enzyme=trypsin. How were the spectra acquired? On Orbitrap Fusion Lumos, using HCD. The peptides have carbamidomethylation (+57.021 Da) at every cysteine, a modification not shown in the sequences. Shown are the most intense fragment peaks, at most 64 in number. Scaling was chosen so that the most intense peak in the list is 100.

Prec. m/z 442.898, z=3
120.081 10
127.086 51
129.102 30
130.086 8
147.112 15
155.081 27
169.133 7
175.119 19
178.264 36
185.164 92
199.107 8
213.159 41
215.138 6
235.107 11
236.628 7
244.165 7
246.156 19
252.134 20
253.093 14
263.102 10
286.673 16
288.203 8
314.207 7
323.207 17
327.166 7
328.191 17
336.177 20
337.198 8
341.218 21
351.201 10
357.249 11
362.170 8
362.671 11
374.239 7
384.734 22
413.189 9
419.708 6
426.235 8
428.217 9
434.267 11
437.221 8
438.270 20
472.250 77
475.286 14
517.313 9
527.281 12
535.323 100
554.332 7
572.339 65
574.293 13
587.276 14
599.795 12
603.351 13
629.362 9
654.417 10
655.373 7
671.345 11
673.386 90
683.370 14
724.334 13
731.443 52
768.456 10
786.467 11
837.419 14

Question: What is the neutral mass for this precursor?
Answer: Using (m/z − 1.00728) × 3, the mass is 1325.672 Da.

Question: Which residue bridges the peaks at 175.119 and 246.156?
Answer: The spacing comes out at 71.037. That corresponds to alanine (A), residue mass 71.037.

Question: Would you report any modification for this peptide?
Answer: No, nothing to report.

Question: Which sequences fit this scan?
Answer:
1) KDFVLHDPEAR, confident

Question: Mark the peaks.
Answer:
y4 472.25
y2 246.16
y1 175.12
y5 587.28
y7 837.42
b5 603.35
y6 724.33
y10^2 599.80
y6^2 362.67
imm(F) 120.08
b7^2 428.22
prec-17^3 437.22
y4^2 236.63
b7-17^2 419.71

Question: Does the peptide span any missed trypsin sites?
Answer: No cut occurred after K1, so the count is 1.

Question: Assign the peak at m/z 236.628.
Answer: Ion y4^2 is the peak at m/z 236.628: the last 4 residues (PEAR), charge 2+.